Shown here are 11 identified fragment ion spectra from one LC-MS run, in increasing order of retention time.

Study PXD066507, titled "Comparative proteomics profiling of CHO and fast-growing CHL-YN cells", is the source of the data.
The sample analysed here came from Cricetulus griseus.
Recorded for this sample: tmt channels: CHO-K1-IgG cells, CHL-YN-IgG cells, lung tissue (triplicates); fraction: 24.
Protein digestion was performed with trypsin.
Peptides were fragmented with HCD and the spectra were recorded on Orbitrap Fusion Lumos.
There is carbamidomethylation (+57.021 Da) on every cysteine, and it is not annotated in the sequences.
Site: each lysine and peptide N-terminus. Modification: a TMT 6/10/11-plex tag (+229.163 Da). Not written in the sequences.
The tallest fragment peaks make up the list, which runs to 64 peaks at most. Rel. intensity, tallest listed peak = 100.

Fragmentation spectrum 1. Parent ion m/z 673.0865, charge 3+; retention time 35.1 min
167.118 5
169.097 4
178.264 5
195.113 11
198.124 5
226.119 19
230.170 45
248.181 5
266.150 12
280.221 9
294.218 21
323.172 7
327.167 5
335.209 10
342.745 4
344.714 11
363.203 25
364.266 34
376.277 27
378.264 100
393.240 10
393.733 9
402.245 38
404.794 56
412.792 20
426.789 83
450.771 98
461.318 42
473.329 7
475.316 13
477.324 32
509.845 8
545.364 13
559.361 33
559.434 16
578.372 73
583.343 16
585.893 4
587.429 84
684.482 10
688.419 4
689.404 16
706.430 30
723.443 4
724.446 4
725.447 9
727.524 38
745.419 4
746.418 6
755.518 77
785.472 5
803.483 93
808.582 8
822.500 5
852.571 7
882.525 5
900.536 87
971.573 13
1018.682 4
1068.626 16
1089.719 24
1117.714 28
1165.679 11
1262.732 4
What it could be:
1. KPAPPPAPPQTTK (confidence 99%)
Precursor mass error: +1.8 ppm; Backbone bonds with an ion: 12 of 12; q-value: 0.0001
Assigned peaks: [(378.264, "b(3)++"), (450.771, "y(6)++"), (803.483, "y(5)"), (900.536, "y(6)"), (587.429, "b(1)"), (426.789, "b(4)++"), (755.518, "b(3)"), (578.372, "y(3)"), (230.170, "intact tag"), (402.245, "y(5)++"), (727.524, "a(3)"), (559.361, "b(7)++"), (477.324, "y(2)"), (706.430, "y(4)"), (1117.714, "b(7)"), (376.277, "y(1)"), (363.203, "PAPP internal"), (1089.719, "a(7)"), (294.218, "b(1)++"), (226.119, "PQ internal"), (1068.626, "y(8)"), (689.404, "y(4)-NH3"), (559.434, "a(1)"), (583.343, "y(9)++"), (475.316, "b(5)++"), (971.573, "y(7)"), (266.150, "PAP internal"), (195.113, "PP internal"), (1165.679, "y(9)"), (344.714, "y(4)-H2O++"), (684.482, "b(2)"), (393.240, "y(5)-H2O++"), (393.733, "y(5)-NH3++"), (852.571, "b(4)"), (323.172, "PPQ internal"), (882.525, "y(6)-H2O"), (167.118, "PP-CO internal"), (785.472, "y(5)-H2O"), (198.124, "PQ-CO internal"), (327.167, "PQT internal"), (688.419, "y(4)-H2O"), (342.745, "b(2)++"), (1262.732, "y(10)"), (169.097, "PA internal")]

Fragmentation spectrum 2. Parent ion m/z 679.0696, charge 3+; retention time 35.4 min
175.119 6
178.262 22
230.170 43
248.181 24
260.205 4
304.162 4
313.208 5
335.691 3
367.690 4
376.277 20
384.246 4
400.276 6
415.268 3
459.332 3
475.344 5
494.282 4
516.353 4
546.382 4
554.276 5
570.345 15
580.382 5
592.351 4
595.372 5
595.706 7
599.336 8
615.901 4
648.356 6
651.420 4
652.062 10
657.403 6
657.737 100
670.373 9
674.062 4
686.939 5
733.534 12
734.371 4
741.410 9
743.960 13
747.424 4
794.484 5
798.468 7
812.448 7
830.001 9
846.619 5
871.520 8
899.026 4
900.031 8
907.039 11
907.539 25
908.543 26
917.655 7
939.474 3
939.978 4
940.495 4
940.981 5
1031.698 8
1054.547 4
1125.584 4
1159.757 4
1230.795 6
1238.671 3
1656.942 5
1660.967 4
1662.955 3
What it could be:
1. M[Oxidation]ATNAAAQNAIKK (confidence 99%)
Precursor mass error: +0.3 ppm; Backbone bonds with an ion: 12 of 12; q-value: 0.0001
Assigned peaks: [(657.737, "precursor-CH4SO+++"), (230.170, "intact tag"), (376.277, "y(1)"), (743.960, "y(10)++"), (733.534, "y(2)"), (741.410, "b(6)-CH4SO"), (830.001, "y(12)++"), (670.373, "b(5)-CH4SO"), (1031.698, "y(5)"), (599.336, "b(4)-CH4SO"), (812.448, "b(7)-CH4SO"), (917.655, "y(4)"), (1230.795, "y(7)"), (846.619, "y(3)"), (794.484, "y(11)++"), (686.939, "y(9)++"), (580.382, "y(6)++"), (1159.757, "y(6)"), (615.901, "y(7)++"), (384.246, "b(2)-CH4SO"), (734.371, "b(5)"), (651.420, "y(8)++"), (1125.584, "b(10)-CH4SO"), (1054.547, "b(9)-CH4SO"), (516.353, "y(5)++"), (459.332, "y(4)++"), (1238.671, "b(11)-CH4SO")]

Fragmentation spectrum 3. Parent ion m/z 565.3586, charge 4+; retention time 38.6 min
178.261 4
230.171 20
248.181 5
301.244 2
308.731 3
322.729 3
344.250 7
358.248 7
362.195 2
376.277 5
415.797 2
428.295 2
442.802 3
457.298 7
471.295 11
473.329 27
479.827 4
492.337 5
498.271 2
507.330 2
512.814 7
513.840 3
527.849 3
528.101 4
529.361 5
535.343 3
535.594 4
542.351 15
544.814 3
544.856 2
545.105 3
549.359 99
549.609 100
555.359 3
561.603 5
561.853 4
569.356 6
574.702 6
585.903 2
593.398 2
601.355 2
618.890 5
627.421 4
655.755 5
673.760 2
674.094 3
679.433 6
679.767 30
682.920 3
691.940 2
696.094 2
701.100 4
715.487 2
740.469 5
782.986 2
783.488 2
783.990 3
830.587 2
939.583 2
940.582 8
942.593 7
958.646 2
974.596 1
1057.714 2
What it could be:
1. GKAPEM[Oxidation]IVQKPK (confidence 99%)
Precursor mass error: +2.2 ppm; Backbone bonds with an ion: 9 of 11; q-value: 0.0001
Assigned peaks: [(549.609, "precursor-CH4SO++++ 13C"), (549.359, "precursor-CH4SO++++"), (473.329, "y(2)"), (230.171, "intact tag"), (471.295, "b(5)++"), (358.248, "b(3)++"), (376.277, "y(1)"), (529.361, "y(5)++"), (627.421, "b(2)-NH3"), (479.827, "y(4)++"), (544.814, "b(6)++"), (322.729, "b(2)++"), (601.355, "b(7)++"), (958.646, "y(4)"), (585.903, "y(6)++"), (715.487, "b(3)"), (415.797, "y(3)++"), (830.587, "y(3)"), (1057.714, "y(5)")]

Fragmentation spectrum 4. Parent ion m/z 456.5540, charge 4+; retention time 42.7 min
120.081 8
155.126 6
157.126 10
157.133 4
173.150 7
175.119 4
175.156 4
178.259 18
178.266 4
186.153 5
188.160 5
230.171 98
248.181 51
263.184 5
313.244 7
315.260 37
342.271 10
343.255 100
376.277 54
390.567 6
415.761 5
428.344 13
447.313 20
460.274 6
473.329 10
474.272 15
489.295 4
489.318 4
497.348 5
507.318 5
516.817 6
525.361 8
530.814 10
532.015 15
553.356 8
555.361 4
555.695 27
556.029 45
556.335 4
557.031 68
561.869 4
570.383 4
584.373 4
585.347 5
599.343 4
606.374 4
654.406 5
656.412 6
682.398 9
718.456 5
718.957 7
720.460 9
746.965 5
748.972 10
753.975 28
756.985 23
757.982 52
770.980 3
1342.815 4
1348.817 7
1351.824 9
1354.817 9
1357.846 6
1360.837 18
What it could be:
1. GGKEFLKK (confidence 90%)
Precursor mass error: +0.9 ppm; Backbone bonds with an ion: 4 of 7; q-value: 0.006
Assigned peaks: [(230.171, "intact tag"), (376.277, "y(1)"), (553.356, "y(5)-NH3++"), (120.081, "F immonium"), (497.348, "y(4)++"), (415.761, "b(4)++"), (561.869, "y(5)++"), (489.295, "b(5)++")]

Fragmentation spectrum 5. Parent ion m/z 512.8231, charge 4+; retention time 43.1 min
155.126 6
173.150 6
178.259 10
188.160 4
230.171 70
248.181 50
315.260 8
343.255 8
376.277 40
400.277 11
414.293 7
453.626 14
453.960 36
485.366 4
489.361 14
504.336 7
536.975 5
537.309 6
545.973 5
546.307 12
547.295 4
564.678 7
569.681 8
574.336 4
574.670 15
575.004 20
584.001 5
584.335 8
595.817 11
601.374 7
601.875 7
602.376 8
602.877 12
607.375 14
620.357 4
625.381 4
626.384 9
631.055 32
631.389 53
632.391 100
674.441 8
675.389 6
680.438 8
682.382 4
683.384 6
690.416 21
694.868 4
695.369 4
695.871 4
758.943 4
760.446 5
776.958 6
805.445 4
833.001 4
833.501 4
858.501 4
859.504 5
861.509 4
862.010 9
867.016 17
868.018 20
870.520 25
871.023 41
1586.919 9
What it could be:
1. IKGEKDWQK (confidence 90%)
Precursor mass error: +1.5 ppm; Backbone bonds with an ion: 5 of 8; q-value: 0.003
Assigned peaks: [(230.171, "intact tag"), (376.277, "y(1)"), (690.416, "y(3)"), (453.626, "b(6)+++"), (343.255, "b(1)"), (315.260, "a(1)"), (504.336, "y(2)"), (805.445, "y(4)")]

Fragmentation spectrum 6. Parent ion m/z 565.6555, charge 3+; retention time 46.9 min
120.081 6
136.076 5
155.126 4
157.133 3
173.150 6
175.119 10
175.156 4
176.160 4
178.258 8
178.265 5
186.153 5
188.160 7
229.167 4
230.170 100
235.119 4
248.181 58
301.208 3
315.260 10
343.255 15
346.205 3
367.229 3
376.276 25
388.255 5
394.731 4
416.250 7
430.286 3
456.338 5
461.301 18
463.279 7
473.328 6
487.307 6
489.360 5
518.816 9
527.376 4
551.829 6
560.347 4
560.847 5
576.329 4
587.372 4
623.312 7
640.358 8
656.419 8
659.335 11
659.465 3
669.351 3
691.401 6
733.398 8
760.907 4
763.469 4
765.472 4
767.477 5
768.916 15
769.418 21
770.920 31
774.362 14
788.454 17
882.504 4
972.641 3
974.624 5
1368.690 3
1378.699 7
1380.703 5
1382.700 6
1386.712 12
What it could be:
1. WQDDMGKK (confidence 99%)
Precursor mass error: +1.0 ppm; Backbone bonds with an ion: 5 of 7; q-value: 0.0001
Assigned peaks: [(230.170, "intact tag"), (376.276, "y(1)"), (461.301, "y(4)++"), (774.362, "b(4)"), (659.335, "b(3)"), (518.816, "y(5)++"), (640.358, "y(7)++"), (416.250, "b(1)"), (388.255, "a(1)"), (576.329, "y(6)++")]

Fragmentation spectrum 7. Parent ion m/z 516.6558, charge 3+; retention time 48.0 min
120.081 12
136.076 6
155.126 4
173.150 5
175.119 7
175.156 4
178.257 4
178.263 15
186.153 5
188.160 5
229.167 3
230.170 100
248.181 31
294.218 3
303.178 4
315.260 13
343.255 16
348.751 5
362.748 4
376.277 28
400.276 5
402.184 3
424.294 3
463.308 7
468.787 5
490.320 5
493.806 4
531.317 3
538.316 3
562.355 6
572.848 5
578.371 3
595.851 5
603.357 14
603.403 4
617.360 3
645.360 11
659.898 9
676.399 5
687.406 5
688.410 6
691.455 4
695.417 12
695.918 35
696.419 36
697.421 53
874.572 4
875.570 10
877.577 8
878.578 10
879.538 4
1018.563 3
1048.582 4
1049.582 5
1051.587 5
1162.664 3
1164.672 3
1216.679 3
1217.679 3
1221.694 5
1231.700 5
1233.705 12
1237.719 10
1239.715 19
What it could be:
1. IGDKNWK (confidence 90%)
Precursor mass error: +1.0 ppm; Backbone bonds with an ion: 5 of 6; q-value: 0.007
Assigned peaks: [(230.170, "intact tag"), (376.277, "y(1)"), (343.255, "b(1)"), (603.357, "y(6)++"), (315.260, "a(1)"), (562.355, "y(2)"), (676.399, "y(3)"), (400.276, "b(2)"), (493.806, "b(5)++")]

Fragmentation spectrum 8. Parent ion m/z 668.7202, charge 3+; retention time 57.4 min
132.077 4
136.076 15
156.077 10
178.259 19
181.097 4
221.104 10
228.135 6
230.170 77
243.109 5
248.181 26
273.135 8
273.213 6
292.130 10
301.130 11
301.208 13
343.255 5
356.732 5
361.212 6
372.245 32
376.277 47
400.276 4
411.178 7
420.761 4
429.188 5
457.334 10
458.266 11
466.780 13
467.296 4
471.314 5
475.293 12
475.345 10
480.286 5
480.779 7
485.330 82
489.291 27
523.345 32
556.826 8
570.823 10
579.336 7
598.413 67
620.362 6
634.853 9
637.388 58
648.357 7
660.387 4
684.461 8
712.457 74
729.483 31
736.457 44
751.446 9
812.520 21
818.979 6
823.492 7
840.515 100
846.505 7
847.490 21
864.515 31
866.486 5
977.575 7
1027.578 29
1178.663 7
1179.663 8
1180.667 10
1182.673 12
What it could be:
1. AALLNQHYQVNFK (confidence 99%)
Precursor mass error: +1.5 ppm; Backbone bonds with an ion: 12 of 12; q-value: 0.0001
Assigned peaks: [(840.515, "b(6)"), (485.330, "b(3)"), (230.170, "intact tag"), (712.457, "b(5)"), (598.413, "b(4)"), (637.388, "y(3)"), (376.277, "y(1)"), (736.457, "y(4)"), (523.345, "y(2)"), (372.245, "b(2)"), (864.515, "y(5)"), (1027.578, "y(6)"), (489.291, "b(7)++"), (812.520, "a(6)"), (847.490, "y(5)-NH3"), (136.076, "Y immonium"), (301.208, "b(1)"), (301.130, "HY internal"), (570.823, "b(8)++"), (292.130, "YQ internal"), (457.334, "a(3)"), (634.853, "b(9)++"), (684.461, "a(5)"), (273.135, "HY-CO internal"), (480.779, "b(7)-NH3++"), (977.575, "b(7)"), (823.492, "b(6)-NH3"), (228.135, "LN internal"), (273.213, "a(1)"), (620.362, "y(3)-NH3"), (480.286, "b(7)-H2O++"), (429.188, "QHY internal"), (243.109, "NQ internal")]

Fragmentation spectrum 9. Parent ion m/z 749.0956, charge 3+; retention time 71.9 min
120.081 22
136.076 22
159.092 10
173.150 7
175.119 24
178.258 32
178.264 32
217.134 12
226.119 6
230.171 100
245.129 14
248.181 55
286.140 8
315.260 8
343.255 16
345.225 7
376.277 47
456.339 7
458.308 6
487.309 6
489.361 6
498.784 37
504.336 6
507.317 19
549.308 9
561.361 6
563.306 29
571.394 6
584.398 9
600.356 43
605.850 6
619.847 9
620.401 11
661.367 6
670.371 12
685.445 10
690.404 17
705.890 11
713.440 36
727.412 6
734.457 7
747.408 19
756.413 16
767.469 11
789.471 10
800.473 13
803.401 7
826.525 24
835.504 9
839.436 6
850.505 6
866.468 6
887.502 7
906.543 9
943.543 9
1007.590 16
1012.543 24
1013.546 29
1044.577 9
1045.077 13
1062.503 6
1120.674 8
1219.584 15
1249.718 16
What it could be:
1. MKYDEITATYLLLGR (confidence 99%)
Precursor mass error: +2.5 ppm; Backbone bonds with an ion: 10 of 14; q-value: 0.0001
Assigned peaks: [(230.171, "intact tag"), (498.784, "b(4)++"), (563.306, "b(5)++"), (175.119, "y(1)"), (136.076, "Y immonium"), (747.408, "b(9)-H2O++"), (1249.718, "y(11)"), (1007.590, "y(9)"), (756.413, "b(9)++"), (670.371, "b(7)++"), (705.890, "b(8)++"), (906.543, "y(8)"), (835.504, "y(7)"), (619.847, "b(6)++"), (1120.674, "y(10)"), (734.457, "y(6)"), (345.225, "y(3)"), (458.308, "y(4)"), (661.367, "b(7)-H2O++"), (571.394, "y(5)")]

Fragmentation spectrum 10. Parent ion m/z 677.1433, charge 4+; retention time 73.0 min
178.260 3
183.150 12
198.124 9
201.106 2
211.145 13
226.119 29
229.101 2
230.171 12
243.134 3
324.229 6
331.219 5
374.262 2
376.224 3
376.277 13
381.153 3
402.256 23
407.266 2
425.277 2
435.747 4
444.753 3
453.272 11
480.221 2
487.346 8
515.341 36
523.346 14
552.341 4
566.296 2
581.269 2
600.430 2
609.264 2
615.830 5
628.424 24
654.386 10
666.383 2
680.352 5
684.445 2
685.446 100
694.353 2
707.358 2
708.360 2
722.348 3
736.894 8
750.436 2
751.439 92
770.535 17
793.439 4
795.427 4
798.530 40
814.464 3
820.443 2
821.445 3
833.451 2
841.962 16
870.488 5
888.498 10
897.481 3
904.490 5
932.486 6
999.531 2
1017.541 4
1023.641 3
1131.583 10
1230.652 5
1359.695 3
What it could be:
1. TAILGLPQPLLEVNEHPMFK (confidence 99%)
Precursor mass error: +1.8 ppm; Backbone bonds with an ion: 18 of 19; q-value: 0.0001
Assigned peaks: [(685.446, "b(5)"), (751.439, "y(4)"), (798.530, "b(6)"), (515.341, "b(3)"), (226.119, "PQ internal"), (628.424, "b(4)"), (402.256, "b(2)"), (770.535, "a(6)"), (841.962, "y(12)++"), (523.346, "y(2)"), (376.277, "y(1)"), (211.145, "LP internal"), (183.150, "LP-CO internal"), (230.171, "intact tag"), (453.272, "PLLE internal"), (654.386, "y(3)"), (888.498, "y(5)"), (1131.583, "y(7)"), (198.124, "PQ-CO internal"), (487.346, "a(3)"), (736.894, "y(10)++"), (324.229, "PLL internal"), (615.830, "y(8)++"), (331.219, "b(1)"), (680.352, "y(9)++"), (1230.652, "y(8)"), (1017.541, "y(6)"), (793.439, "y(11)++"), (552.341, "PLLEV internal"), (243.134, "LE internal"), (1023.641, "b(8)"), (1359.695, "y(9)"), (897.481, "y(13)-NH3++"), (444.753, "y(5)++"), (376.224, "y(4)++"), (381.153, "NEH internal"), (374.262, "a(2)"), (201.106, "PM-CO internal"), (566.296, "y(7)++"), (480.221, "VNEH internal"), (666.383, "PLLEVN internal"), (600.430, "a(4)"), (833.451, "y(12)-NH3++"), (229.101, "PM internal"), (999.531, "y(6)-H2O")]

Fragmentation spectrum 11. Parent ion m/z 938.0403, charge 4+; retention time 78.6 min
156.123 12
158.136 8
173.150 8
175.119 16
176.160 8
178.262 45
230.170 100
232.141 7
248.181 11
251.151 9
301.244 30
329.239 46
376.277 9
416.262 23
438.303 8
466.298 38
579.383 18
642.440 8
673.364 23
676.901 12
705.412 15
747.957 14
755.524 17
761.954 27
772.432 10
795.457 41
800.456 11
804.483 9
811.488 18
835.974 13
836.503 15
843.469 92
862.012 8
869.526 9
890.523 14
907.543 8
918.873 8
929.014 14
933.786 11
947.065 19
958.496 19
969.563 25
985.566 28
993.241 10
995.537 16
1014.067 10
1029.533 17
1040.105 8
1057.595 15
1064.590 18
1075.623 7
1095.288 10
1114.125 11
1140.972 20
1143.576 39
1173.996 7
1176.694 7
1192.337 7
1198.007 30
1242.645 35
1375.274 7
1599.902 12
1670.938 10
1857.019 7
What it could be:
1. VHLTDAEKGLVTGLWAKVNADAVGAEALGR (confidence 99%)
Precursor mass error: +2.0 ppm; Backbone bonds with an ion: 24 of 29; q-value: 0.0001
Assigned peaks: [(230.170, "intact tag"), (843.469, "y(9)"), (329.239, "b(1)"), (795.457, "b(5)"), (1143.576, "y(12)"), (466.298, "b(2)"), (1242.645, "y(13)"), (301.244, "a(1)"), (761.954, "b(10)++"), (969.563, "b(21)+++"), (416.262, "y(4)"), (673.364, "y(7)"), (1140.972, "y(29)+++"), (947.065, "b(14)++"), (958.496, "y(10)"), (579.383, "b(3)"), (1064.590, "y(19)++"), (811.488, "b(11)++"), (1029.533, "y(11)"), (175.119, "y(1)"), (995.537, "b(7)"), (1057.595, "y(27)+++"), (705.412, "b(9)++"), (836.503, "b(17)+++"), (890.523, "b(13)++"), (929.014, "y(16)++"), (835.974, "y(15)++"), (1599.902, "y(14)"), (676.901, "b(8)++"), (1114.125, "y(20)++"), (933.786, "precursor-NH3++++"), (800.456, "y(14)++"), (1014.067, "y(18)++"), (772.432, "y(8)"), (1670.938, "y(15)"), (993.241, "b(22)+++"), (1095.288, "y(28)+++"), (869.526, "b(18)+++"), (251.151, "HL internal"), (1040.105, "b(15)++"), (438.303, "a(2)"), (918.873, "y(23)+++"), (907.543, "b(19)+++"), (862.012, "b(12)++"), (1075.623, "b(16)++"), (1192.337, "b(29)+++"), (1857.019, "y(16)"), (232.141, "y(2)")]